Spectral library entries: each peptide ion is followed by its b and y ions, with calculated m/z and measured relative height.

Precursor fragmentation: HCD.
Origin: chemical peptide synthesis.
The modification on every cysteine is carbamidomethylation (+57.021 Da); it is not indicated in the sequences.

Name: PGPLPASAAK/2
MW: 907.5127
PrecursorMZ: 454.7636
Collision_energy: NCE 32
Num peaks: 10
147.1128 314 y1
155.0815 403 b2
252.1343 131 b3
365.2183 94 b4
376.2191 80 y4
377.7265 138 y8^2
544.3090 999 y6
657.3930 65 y7
754.4457 202 y8
811.4672 495 y9

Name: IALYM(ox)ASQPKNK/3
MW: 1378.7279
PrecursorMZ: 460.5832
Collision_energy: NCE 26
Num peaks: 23
131.0815 3 y2^2
147.1128 60 y1
185.1284 851 b2
243.6554 26 y4^2
261.1557 110 y2
298.2125 81 b3
307.6847 3 y5^2
351.2007 18 y6^2
386.7192 52 y7^2
389.2507 17 y3
460.2369 408 y8^2
486.3035 291 y4
541.7686 761 y9^2
598.3106 999 y10^2
608.3112 10 b5
614.3621 26 y5
617.3184 3 b11^2
633.8292 841 y11^2
679.3484 5 b6
701.3940 70 y6
772.4312 122 y7
919.4666 77 y8
1082.5299 24 y9

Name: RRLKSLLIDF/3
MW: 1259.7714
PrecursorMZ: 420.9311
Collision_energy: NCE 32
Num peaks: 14
166.0863 615 y1
277.6979 10 b4^2
281.1132 253 y2
313.2095 12 b2
321.2139 15 b5^2
377.7560 136 b6^2
426.2935 35 b3
434.2980 999 b7^2
490.8400 454 b8^2
548.3535 830 b9^2
641.4205 11 b5
707.3974 31 y6
754.5046 40 b6
867.5887 45 b7

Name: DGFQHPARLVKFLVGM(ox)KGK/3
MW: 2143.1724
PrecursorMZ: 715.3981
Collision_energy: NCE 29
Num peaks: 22
147.1128 999 y1
204.1343 224 y2
240.1360 255 y4^2
320.1241 111 b3
448.1827 85 b4
448.2571 99 y8^2
455.2199 326 b8^2
511.7620 384 b9^2
536.2861 208 y5
561.2961 228 b10^2
585.2416 286 b5
625.3436 430 b11^2
635.3545 237 y6
698.8779 228 b12^2
755.4199 141 b13^2
780.4763 632 y14^2
804.9541 171 b14^2
833.4648 200 b15^2
849.0058 204 y15^2
895.5070 237 y8
1023.6019 141 y9
1121.5851 147 b10

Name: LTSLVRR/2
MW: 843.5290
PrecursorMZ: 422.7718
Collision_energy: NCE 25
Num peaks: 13
175.1190 999 y1
215.1390 640 b2
272.1899 94 y4^2
302.1711 35 b3
315.7059 435 y5^2
331.2201 100 y2
366.2298 884 y6^2
415.2551 75 b4
430.2885 236 y3
543.3726 88 y4
630.4045 821 y5
670.4246 770 b6
731.4523 260 y6

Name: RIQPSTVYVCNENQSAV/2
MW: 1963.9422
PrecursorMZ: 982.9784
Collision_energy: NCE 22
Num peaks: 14
270.1924 199 b2
398.2510 725 b3
404.2140 167 y4
782.4519 902 b7
845.4043 999 b14^2
888.9203 453 b15^2
921.3730 281 y8
924.4389 224 b16^2
945.5153 569 b8
1044.5836 977 b9
1204.6143 349 b10
1318.6572 215 b11
1447.6998 333 b12
1567.7057 152 y14

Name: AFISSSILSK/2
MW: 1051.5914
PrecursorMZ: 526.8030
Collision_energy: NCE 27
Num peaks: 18
147.1128 23 y1
219.1128 627 b2
234.1448 74 y2
332.1969 99 b3
347.2289 67 y3
417.7502 95 y8^2
419.2289 44 b4
491.2844 40 y9^2
506.2609 3 b5
547.3450 93 y5
593.2930 4 b6
634.3770 274 y6
706.3770 12 b7
721.4091 999 y7
819.4611 4 b8
834.4931 932 y8
906.4931 4 b9
981.5615 18 y9

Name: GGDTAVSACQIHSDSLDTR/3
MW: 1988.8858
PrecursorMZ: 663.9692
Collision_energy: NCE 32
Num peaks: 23
115.0502 71 b2
175.1190 69 y1
230.0771 201 b3
276.1666 999 y2
331.1248 159 b4
391.1936 58 y3
402.1619 228 b5
465.7174 77 y8^2
501.2303 96 b6
522.2595 18 y9^2
586.2888 34 y10^2
591.3097 204 y5
666.3041 235 y11^2
701.8226 203 y12^2
706.3366 105 y6
745.3386 789 y13^2
793.3687 308 y7
794.8729 584 y14^2
830.3914 224 y15^2
880.9152 44 y16^2
930.4276 545 y8
1043.5116 162 y9
1171.5702 81 y10

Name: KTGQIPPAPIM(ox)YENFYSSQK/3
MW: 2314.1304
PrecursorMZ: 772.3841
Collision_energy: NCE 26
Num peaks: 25
147.1128 88 y1
361.7134 43 b7^2
362.2034 89 y3
397.2320 48 b8^2
445.7584 300 b9^2
449.2354 190 y4
502.3004 54 b10^2
528.3140 696 b5
575.8181 184 b11^2
612.2988 169 y5
625.3668 77 b6
656.7794 125 y10^2
721.8710 37 b13^2
759.3672 145 y6
761.8478 603 y12^2
793.4567 999 b8
845.8927 79 y14^2
852.4267 106 b15^2
873.4101 270 y7
894.4191 917 y15^2
1002.4527 247 y8
1003.5935 136 b10
1150.6289 38 b11
1165.5160 413 y9
1312.5514 229 y10

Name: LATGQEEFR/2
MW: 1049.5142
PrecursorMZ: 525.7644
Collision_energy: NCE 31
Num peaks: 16
175.1190 106 y1
185.1284 381 b2
286.1761 59 b3
322.1874 166 y2
354.6692 56 y5^2
383.1799 17 y6^2
433.7038 123 y7^2
451.2299 179 y3
469.2223 21 y8^2
471.2562 6 b5
580.2725 369 y4
708.3311 198 y5
765.3526 646 y6
866.4003 999 y7
876.4098 51 b8
937.4374 329 y8

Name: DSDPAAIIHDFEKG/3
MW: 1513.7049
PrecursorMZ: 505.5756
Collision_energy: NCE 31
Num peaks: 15
203.0663 349 b2
204.1343 310 y2
318.0932 142 b3
423.2112 163 y7^2
480.2453 157 y4
515.2719 252 y9^2
550.7904 192 y10^2
595.2722 143 y5
599.3168 999 y11^2
656.8303 228 y12^2
732.3311 323 y6
845.4152 359 y7
958.4993 242 y8
1029.5364 212 y9
1100.5735 96 y10

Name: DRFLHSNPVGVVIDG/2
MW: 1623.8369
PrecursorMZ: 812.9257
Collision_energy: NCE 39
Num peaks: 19
191.0663 47 y2
272.1353 42 b2
304.1503 18 y3
419.2037 23 b3
435.7145 999 b7^2
484.2408 405 b8^2
532.2878 90 b4
533.7751 108 b9^2
562.2858 328 b10^2
611.8200 66 b11^2
669.3467 98 b5
755.4122 15 y14^2
756.3787 35 b6
870.4217 325 b7
967.4744 16 b8
1066.5428 12 b9
1123.5643 90 b10
1222.6327 36 b11
1321.7012 12 b12

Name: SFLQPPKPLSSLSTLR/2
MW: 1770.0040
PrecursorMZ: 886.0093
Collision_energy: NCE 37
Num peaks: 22
175.1190 170 y1
235.1077 999 b2
288.2030 24 y2
348.1918 285 b3
389.2507 24 y3
476.2827 47 y4
487.2875 79 y9^2
551.3350 73 y10^2
573.3031 17 b5
589.3668 31 y5
599.8613 44 y11^2
648.3877 586 y12^2
676.3988 61 y6
763.4308 151 y7
876.5149 62 y8
973.5677 982 y9
1008.5877 24 b9
1101.6626 138 y10
1198.7155 464 y11
1295.7682 982 y12
1423.8268 29 y13
1536.9108 12 y14